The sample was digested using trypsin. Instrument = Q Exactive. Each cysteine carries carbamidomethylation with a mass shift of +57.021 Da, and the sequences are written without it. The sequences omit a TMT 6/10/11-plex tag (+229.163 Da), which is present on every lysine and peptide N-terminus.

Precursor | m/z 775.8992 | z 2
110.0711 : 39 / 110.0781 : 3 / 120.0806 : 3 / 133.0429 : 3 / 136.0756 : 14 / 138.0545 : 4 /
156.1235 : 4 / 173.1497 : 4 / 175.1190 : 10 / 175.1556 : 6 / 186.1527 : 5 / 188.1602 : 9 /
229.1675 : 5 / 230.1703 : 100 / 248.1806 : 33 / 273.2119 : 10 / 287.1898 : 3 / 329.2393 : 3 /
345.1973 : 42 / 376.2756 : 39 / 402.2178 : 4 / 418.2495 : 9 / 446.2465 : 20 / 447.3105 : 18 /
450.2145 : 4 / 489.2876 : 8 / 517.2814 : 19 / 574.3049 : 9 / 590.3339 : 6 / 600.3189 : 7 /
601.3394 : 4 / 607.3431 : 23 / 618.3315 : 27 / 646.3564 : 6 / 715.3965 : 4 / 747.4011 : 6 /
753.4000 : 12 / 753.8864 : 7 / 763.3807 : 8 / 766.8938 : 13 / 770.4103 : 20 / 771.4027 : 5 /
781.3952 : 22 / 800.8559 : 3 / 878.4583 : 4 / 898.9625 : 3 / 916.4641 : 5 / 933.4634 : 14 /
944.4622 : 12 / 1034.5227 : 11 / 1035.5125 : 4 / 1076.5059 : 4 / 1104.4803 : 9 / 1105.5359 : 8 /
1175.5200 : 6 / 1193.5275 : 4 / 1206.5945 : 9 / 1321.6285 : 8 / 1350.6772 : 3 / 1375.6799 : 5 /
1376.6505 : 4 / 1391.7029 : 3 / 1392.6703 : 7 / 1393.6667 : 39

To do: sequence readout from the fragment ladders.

The precursor ion (m/z 775.8992, charge 2+) has a neutral mass of 1549.784 Da.

The y series is read from the C-terminus and starts from water plus a proton (19.018):
y1 376.2756: +357.2578 = K(+229.16)
y2 447.3105: +71.0349 = A
y3 607.3431: +160.0326 = C(+57.02)
y4 770.4103: +163.0672 = Y
y5 933.4634: +163.0531 = Y
y6 1034.5227: +101.0593 = T
y8 1206.5945: +172.0718 = a gap that may be A + T (this step gives no order)
Remainder from the last y ion to MH+: 344.20 = D with the terminal +229.16

b ladder (N-terminus first), start = proton (1.007):
b1 345.1973: +344.1900 = D with the terminal +229.16
b2 446.2465: +101.0492 = T
b3 517.2814: +71.0349 = A
b4 618.3315: +101.0501 = T
b5 781.3952: +163.0637 = Y
b6 944.4622: +163.0670 = Y
b7 1104.4803: +160.0181 = C(+57.02)
b8 1175.5200: +71.0397 = A
End of the b ladder to MH+ - H2O: 357.26 = K(+229.16)

The assignment is DTATYYCAK, and calculation gives its mass as 1549.785 Da.

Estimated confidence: near certain
Ion assignments: 230.1703 = tag ion; 345.1973 = b(1); 376.2756 = y(1); 618.3315 = b(4); 607.3431 = y(3); 781.3952 = b(5); 446.2465 = b(2); 770.4103 = y(4); 517.2814 = b(3); 447.3105 = y(2); 136.0756 = imm Y; 933.4634 = y(5); 766.8938 = p-H2O++; 753.4000 = a(5); 944.4622 = b(6); 1034.5227 = y(6); 1104.4803 = b(7); 418.2495 = a(2); 1206.5945 = y(8); 763.3807 = b(5)-H2O; 489.2876 = a(3); 1105.5359 = y(7); 600.3189 = b(4)-H2O; 590.3339 = a(4); 1175.5200 = b(8); 916.4641 = a(6); 133.0429 = imm C(cam)